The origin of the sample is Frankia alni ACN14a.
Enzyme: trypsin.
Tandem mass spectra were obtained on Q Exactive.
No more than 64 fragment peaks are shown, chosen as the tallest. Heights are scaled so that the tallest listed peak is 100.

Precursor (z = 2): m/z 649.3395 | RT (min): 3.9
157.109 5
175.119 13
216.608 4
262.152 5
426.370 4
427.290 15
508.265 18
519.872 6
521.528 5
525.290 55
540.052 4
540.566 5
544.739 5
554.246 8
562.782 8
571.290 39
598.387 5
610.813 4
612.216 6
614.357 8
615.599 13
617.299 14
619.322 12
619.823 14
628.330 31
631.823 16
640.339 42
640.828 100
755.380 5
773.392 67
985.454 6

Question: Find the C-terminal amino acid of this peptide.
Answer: R, arginine.

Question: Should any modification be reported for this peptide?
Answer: No modifications to list.

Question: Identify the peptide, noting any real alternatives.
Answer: RRPDPERESR
Chance of being right: 0.99
Lower-ranked matches: none

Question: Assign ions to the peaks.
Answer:
* 157.109 = y1-H2O
* 175.119 = y1
* 262.152 = y2
* 508.265 = b4-NH3
* 525.290 = b4
* 562.782 = y9-NH3++
* 571.290 = y9++
* 640.339 = precursor-H2O++
* 640.828 = precursor-NH3++
* 755.380 = y6-H2O
* 773.392 = y6

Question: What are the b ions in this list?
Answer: b4.

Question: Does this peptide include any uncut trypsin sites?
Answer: The peptide has 2, after R1 and R7.

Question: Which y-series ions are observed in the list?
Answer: y1, y2, y6 and y9.